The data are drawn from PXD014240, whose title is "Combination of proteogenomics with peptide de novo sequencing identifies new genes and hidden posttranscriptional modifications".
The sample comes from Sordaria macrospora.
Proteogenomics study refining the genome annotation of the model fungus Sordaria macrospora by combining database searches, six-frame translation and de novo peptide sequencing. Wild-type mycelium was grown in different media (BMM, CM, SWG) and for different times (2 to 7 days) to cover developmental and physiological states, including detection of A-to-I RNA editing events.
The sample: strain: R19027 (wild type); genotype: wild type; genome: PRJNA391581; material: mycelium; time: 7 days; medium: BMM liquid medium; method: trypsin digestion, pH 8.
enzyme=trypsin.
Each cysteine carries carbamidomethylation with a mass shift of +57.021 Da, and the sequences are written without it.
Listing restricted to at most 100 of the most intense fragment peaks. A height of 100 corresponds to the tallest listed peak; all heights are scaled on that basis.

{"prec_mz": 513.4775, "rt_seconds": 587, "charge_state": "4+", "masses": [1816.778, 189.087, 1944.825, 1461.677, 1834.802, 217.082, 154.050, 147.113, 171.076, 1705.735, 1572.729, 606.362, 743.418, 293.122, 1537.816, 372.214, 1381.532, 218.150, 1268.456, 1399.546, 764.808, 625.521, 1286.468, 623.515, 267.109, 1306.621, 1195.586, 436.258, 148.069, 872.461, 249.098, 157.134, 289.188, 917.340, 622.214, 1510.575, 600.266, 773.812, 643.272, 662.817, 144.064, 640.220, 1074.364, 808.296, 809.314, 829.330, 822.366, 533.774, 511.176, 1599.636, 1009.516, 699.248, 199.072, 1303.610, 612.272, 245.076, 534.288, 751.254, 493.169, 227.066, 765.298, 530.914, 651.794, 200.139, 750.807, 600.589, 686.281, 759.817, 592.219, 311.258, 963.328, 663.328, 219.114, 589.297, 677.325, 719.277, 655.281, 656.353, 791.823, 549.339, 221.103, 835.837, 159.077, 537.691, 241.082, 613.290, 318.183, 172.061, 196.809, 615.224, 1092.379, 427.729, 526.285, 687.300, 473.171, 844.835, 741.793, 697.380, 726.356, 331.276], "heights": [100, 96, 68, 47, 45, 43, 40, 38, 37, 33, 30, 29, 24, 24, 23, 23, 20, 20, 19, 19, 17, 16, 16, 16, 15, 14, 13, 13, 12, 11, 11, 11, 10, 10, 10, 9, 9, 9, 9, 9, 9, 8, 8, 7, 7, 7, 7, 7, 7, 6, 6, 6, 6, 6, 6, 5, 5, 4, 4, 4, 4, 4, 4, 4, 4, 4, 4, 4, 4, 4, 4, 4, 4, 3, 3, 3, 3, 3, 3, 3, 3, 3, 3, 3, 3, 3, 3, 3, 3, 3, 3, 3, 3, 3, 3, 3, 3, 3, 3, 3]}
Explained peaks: 147.113 (y1 +K), 218.150 (y2 +A), 289.188 (y3 +A), 436.258 (y4 +F), 549.339 (y5 +L), 606.362 (y6 +G), 743.418 (y7 +H), 372.214 (y7²⁺), 872.461 (y8 +E), 1009.516 (y9 +H), 533.774 (y10²⁺ +G), 1195.586 (y11 +E), 662.817 (y12²⁺ +E), 1461.677 (y13 +H), 530.914 (y14³⁺ +E), 1705.735 (y15 +D), 1834.802 (y16 +E), 612.272 (y16³⁺), 655.281 (y17³⁺ +E), 217.082 (b2 +SE), 493.169 (b8²⁺), 200.139 (y2-H2O), 427.729 (y8-H2O²⁺), 589.297 (y11-H2O²⁺), 1306.621 (y12-H2O), 1572.729 (y14-H2O), 1816.778 (y16-H2O), 199.072 (b2-H2O), 189.087 (a2), 219.114 (internal FA), 227.066 (internal ED-H2O), 245.076 (internal ED), 249.098 (internal EH-H2O), 267.109 (internal EH), 318.183 (internal GLF), 511.176 (internal EDEH)
Best candidate: SEEDEHEEGHEHGLFAAK 90%
PTMs: none | Chemical formula: C86H123N25O34 | Share of listed intensity explained: 55% | Bond coverage: 17 of 17 | Protein: Protein YAE1 (SMACR_00500, A0A8S8ZZH4) | Residues: 325-342 | Neutral mass: 2049.881 Da | Residues the ladder does not order: none